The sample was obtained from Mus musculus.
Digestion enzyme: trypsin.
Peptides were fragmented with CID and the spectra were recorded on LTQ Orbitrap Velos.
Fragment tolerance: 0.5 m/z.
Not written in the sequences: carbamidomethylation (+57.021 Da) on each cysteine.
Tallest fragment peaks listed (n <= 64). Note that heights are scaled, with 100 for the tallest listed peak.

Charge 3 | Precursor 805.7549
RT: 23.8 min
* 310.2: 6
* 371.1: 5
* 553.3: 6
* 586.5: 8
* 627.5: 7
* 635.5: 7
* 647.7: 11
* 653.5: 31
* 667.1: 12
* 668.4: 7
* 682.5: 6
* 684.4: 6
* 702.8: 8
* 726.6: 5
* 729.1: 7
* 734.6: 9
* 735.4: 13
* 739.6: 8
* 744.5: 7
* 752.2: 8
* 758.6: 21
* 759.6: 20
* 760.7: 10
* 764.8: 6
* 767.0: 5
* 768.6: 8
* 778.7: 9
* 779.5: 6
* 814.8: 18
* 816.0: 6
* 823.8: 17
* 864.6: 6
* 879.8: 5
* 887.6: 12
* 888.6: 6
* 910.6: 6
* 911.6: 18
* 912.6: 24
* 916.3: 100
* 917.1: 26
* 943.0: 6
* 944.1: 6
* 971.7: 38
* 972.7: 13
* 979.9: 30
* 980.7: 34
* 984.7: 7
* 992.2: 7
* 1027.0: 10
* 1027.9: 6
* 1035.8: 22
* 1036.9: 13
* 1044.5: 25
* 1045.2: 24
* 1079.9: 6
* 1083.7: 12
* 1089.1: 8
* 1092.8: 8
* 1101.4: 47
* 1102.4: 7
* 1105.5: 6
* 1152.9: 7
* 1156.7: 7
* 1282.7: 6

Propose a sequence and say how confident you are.
LTLEQGQQLVAEGHPGANQASTR[Label:13C(6)15N(4)]
Confidence: near certain

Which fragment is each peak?
| m/z | ion |
|---|---|
| 310.2 | b3-H2O+ |
| 553.3 | y11++ |
| 653.5 | y13++ |
| 668.4 | y6-H2O+ |
| 684.4 | b13++ |
| 702.8 | y14++ |
| 734.6 | y21+++ |
| 823.8 | y16++ |
| 887.6 | y17++ |
| 911.6 | y9+ |
| 916.3 | y18++ |
| 979.9 | y19++ |
| 1044.5 | y20++ |
| 1101.4 | y21++ |
| 1105.5 | y11+ |

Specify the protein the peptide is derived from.
Spectrin beta chain (Sptbn2, Q68FG2), residues 699 to 721.

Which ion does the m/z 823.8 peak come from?
m/z 823.8 is due to y16++, that is, the last 16 residues (QLVAEGHPGANQASTR), charge 2+.